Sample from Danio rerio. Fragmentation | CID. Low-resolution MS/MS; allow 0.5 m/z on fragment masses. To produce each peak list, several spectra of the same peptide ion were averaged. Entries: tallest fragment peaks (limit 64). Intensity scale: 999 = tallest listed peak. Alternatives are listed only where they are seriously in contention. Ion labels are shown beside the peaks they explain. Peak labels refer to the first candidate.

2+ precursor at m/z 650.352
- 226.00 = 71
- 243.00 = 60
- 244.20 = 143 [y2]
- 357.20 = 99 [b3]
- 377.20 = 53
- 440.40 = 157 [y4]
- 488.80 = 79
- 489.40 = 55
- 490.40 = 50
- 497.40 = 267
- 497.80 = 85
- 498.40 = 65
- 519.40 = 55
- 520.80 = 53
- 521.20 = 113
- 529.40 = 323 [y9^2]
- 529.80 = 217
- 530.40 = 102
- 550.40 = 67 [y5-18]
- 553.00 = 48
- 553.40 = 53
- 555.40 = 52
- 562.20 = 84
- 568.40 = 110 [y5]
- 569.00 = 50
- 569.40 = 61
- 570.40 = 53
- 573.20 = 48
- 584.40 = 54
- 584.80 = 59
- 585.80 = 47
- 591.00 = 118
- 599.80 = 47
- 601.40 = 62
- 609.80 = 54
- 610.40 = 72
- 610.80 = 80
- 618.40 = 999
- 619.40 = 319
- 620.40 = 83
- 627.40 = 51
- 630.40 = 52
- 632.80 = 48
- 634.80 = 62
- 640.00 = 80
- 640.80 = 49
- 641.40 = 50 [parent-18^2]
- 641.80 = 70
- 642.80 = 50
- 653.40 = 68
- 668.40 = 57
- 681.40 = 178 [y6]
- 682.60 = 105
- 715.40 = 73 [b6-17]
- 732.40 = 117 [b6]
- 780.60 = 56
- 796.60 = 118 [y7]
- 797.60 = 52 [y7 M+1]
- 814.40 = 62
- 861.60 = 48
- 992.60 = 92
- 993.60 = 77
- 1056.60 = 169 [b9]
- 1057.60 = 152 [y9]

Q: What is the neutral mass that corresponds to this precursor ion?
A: Evaluating 2 × (m/z − 1.00728) gives 1298.689 Da.

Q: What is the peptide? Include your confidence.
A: IENM[+15.9949]DLKPVPK
Confidence: almost certain

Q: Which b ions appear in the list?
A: b3, b6 and b9.